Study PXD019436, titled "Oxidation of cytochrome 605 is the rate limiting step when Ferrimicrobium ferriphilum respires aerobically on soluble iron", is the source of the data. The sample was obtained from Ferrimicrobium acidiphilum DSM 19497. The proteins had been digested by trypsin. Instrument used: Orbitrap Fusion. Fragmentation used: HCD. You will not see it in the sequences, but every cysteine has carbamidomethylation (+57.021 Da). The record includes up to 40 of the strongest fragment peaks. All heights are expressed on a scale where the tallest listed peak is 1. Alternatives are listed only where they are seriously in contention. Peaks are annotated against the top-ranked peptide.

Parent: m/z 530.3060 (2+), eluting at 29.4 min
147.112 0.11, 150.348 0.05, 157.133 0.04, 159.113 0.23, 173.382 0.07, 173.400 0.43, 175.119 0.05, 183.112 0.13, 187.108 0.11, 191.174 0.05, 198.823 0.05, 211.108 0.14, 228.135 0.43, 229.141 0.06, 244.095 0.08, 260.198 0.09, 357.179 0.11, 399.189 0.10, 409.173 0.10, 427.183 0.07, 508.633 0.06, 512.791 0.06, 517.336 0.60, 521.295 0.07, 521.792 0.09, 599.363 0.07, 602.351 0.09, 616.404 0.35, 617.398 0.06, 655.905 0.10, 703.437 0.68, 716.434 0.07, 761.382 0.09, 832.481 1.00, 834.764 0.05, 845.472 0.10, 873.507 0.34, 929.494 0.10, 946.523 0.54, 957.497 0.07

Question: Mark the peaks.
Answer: y1 = 147.112; SV-CO internal = 159.113; SV internal = 187.108; b2-NH3 = 211.108; b2 = 228.135; NE internal = 244.095; y2 = 260.198; b3 = 357.179; b4-NH3 = 427.183; y5 = 517.336; precursor-NH3(2+) = 521.792; y6 = 616.404; y7 = 703.437; y8 = 832.481; y9-NH3 = 929.494; y9 = 946.523

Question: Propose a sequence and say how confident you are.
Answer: LNESVGSILK [99%]